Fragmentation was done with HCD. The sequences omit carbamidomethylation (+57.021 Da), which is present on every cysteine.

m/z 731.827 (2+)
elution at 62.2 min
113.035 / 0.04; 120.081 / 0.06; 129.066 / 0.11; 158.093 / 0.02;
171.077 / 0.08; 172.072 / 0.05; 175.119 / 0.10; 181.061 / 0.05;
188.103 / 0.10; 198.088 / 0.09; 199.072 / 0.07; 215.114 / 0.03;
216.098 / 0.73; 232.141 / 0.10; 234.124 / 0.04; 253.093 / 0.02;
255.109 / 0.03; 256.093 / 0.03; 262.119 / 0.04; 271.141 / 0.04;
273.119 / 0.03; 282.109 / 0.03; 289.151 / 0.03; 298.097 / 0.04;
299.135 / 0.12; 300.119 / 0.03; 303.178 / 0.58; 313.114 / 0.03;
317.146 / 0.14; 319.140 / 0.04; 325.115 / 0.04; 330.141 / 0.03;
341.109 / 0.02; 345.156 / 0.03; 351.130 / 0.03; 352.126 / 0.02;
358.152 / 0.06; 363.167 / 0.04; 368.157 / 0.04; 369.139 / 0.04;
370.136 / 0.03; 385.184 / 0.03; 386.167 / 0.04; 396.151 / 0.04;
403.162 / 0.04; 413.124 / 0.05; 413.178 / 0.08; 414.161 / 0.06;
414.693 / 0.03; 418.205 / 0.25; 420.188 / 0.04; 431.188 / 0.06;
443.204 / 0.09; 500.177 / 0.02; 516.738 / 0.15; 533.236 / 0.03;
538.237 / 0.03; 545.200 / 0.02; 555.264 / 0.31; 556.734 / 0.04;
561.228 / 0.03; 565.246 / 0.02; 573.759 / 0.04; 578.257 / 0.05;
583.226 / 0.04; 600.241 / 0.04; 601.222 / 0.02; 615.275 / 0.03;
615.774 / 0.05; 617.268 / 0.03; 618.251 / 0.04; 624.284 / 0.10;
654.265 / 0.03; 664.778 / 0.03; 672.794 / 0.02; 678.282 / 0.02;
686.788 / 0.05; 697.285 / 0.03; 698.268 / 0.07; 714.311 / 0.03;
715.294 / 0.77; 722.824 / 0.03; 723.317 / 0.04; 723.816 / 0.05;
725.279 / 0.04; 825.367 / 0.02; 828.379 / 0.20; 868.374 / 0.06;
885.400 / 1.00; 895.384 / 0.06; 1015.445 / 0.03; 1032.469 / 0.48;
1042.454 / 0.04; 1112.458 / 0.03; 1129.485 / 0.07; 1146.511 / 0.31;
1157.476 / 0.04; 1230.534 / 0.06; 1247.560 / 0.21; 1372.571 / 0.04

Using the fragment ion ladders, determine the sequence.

Precursor (2+) at m/z 731.827: neutral mass 1461.639 Da.

The y series is read from the C-terminus and starts from water plus a proton (19.018):
y1 175.119: +156.101 = R
y2 232.141: +57.022 = G
y3 303.178: +71.037 = A
y4 418.205: +115.027 = D
y5 555.264: +137.059 = H
y6 715.294: +160.030 = C(+57.02)
y7 828.379: +113.085 = L/I
y8 885.400: +57.021 = G
y9 1032.469: +147.069 = F
y10 1146.511: +114.042 = N
y11 1247.560: +101.049 = T
Going from the last y ion to the whole peptide (MH+): 215.09 = a mass that would fit N + T, or Q + S

b ions, from the N-terminus, starting at a proton (1.007):
b2 216.098: +215.091 = a mass that would fit N + T, or Q + S
b3 317.146: +101.048 = T
b4 431.188: +114.042 = N
b5 578.257: +147.069 = F

Sequence with mass gaps: <gap 215.091>TNFGLCHDAGR. Read L as L or I.

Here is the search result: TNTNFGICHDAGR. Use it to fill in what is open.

TN accounts for the 215.091 gap (calc. 215.091).
Total: 1461.642 Da calculated, 1461.639 Da from the precursor.

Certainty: 0.99
Ion assignments: 120.08 immonium F | 129.07 int AG | 158.09 y1-NH3 | 175.12 y1 | 188.10 a2 | 198.09 b2-H2O | 199.07 b2-NH3 | 215.11 y2-NH3 | 216.10 b2 | 232.14 y2 | 234.12 int NF-CO | 253.09 int HD | 262.12 int NF | 289.15 a3 | 298.10 int CH | 299.14 b3-H2O | 300.12 b3-NH3 | 303.18 y3 | 317.15 b3 | 319.14 int NFG | 330.14 int NTN | 345.16 int TNF-H2O | 358.15 y6++ | 363.17 int TNF | 413.12 int CHD | 413.18 b4-H2O | 414.16 b4-NH3 | 414.69 y7++ | 418.21 y4 | 420.19 int TNFG | 431.19 b4 | 443.20 y8++ | 516.74 y9++ | 538.24 y5-NH3 | 555.26 y5 | 561.23 b5-NH3 | 565.25 y10-NH3++ | 573.76 y10++ | 578.26 b5 | 615.28 y11-H2O++ | 615.77 y11-NH3++ | 617.27 b6-H2O | 618.25 b6-NH3 | 624.28 y11++ | 672.79 y12-NH3++ | 697.29 y6-H2O | 698.27 y6-NH3 | 715.29 y6 | 722.82 precursor-H2O++ | 723.32 precursor-NH3++ | 723.82 precursor-NH3++ 13C | 828.38 y7 | 868.37 y8-NH3 | 885.40 y8 | 1015.45 y9-NH3 | 1032.47 y9 | 1129.49 y10-NH3 | 1146.51 y10 | 1230.53 y11-NH3 | 1247.56 y11